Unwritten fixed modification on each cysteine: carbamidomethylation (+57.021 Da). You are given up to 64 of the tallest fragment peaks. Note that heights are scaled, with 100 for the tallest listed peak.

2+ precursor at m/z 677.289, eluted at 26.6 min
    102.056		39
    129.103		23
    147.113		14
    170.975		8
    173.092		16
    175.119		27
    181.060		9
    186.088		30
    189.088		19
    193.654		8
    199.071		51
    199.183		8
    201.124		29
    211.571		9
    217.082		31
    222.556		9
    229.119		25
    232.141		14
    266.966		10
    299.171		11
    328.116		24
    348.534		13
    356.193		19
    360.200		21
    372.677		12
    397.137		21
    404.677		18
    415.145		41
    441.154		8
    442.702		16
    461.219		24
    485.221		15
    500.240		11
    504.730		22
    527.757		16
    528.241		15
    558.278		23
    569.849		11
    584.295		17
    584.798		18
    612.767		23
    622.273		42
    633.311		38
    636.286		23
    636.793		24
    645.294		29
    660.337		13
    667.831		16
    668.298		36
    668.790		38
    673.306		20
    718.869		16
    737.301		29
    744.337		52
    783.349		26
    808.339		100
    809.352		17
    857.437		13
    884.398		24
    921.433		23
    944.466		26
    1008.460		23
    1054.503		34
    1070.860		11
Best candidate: ESESIADHM[+15.9949]YR
ID confidence: secure
Modified residues: oxidation on M9 | Monoisotopic mass: 1352.5667 Da | Explained intensity: 53% | Bonds covered: 9 of 10 | Residues the ladder does not order: M9-Y10
Matched peaks:
808.339  y6
199.071  b2-H2O
622.273  y4
415.145  b4-H2O
102.056  a1
668.790  parent-NH3²⁺
668.298  parent-H2O²⁺
217.082  b2
645.294  parent-CH4SO²⁺
737.301  y5
201.124  SI internal
175.119  y1
944.466  y8-CH4SO
461.219  y7²⁺
328.116  b3-H2O
921.433  y7
558.278  y4-CH4SO
612.767  y10²⁺
1008.460  y8
504.730  y8²⁺
673.306  y5-CH4SO
189.088  a2
404.677  y6²⁺
485.221  y3
372.677  y6-CH4SO²⁺

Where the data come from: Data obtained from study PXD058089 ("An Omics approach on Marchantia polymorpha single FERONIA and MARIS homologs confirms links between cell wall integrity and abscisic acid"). The sample derives from Marchantia polymorpha. Sample conditions: run type: fraction series; material: thallus with rhizoids; pooled conditions: Tak-1, Tak-2, Mpfer-1, Mpmri-1; extract: strong cation exchange fractionation; fraction: SCX fraction 7. Digestion protease: trypsin. How were the spectra acquired? On Q Exactive Plus, using HCD.